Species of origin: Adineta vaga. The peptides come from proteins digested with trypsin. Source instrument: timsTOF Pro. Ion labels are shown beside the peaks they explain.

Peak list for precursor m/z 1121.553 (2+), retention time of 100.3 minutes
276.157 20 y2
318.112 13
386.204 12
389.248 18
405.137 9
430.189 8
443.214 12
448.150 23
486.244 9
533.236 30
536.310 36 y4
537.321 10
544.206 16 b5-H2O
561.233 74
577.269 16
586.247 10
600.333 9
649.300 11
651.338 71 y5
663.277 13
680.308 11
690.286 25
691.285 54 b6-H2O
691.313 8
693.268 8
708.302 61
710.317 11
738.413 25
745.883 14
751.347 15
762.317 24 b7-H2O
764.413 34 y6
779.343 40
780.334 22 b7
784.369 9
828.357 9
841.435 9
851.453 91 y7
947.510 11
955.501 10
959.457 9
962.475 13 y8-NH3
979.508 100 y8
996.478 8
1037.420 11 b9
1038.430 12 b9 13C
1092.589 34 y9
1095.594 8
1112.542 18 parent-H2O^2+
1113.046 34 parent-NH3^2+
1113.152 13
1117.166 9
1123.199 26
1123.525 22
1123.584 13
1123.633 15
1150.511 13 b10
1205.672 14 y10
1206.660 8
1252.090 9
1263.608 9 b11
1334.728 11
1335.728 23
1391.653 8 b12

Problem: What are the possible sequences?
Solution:
1. MSDDLFAEQLLQSIDFLEK (0.99)

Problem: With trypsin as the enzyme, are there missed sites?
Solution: None.